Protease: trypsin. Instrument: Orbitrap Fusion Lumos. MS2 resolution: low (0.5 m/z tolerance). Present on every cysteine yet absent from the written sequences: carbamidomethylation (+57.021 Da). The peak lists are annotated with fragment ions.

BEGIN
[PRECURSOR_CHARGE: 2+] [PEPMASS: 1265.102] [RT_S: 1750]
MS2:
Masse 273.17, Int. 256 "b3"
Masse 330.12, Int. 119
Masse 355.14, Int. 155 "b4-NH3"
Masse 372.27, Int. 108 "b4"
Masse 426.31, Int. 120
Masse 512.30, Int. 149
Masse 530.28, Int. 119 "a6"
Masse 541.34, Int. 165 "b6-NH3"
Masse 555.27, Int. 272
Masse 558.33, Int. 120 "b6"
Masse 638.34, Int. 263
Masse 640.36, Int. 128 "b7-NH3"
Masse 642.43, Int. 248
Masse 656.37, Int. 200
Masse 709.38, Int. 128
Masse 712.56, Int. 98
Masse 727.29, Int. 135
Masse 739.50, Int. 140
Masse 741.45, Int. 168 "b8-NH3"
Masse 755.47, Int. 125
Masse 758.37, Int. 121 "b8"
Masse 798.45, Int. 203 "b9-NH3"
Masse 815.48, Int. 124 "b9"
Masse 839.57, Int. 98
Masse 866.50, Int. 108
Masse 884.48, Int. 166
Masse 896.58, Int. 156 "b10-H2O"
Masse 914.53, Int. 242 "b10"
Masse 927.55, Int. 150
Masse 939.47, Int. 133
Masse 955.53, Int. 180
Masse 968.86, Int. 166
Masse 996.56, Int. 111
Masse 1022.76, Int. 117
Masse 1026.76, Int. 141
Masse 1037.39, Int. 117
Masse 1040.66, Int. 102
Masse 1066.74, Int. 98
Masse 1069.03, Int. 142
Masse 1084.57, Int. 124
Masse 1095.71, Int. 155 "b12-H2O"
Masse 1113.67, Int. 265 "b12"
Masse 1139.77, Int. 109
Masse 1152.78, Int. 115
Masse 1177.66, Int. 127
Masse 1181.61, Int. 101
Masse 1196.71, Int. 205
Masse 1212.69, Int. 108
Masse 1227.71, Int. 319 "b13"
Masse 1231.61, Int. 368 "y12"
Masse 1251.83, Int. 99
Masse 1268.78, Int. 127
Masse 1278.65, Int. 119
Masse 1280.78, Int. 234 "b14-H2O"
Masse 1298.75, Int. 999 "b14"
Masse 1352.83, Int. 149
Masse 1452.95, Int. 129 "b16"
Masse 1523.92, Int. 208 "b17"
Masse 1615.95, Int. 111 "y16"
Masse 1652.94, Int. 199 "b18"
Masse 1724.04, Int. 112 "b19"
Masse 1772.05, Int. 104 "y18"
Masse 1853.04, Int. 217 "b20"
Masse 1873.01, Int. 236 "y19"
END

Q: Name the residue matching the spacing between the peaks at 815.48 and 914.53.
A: The interval measures 99.05 and matches valine (V), residue mass 99.07.

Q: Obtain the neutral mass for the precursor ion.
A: From (m/z − 1.00728) × 2 we get 2528.189 Da.

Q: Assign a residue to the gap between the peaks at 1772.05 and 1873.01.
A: The gap is 100.96, which matches threonine (T), residue mass 101.05.

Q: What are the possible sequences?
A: SNAVEGVTGVKANAPGAEAETVEAEE [99%]

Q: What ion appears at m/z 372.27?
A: The peak at m/z 372.27 is the ion b4, which here means the first 4 residues (SNAV), charge 1+.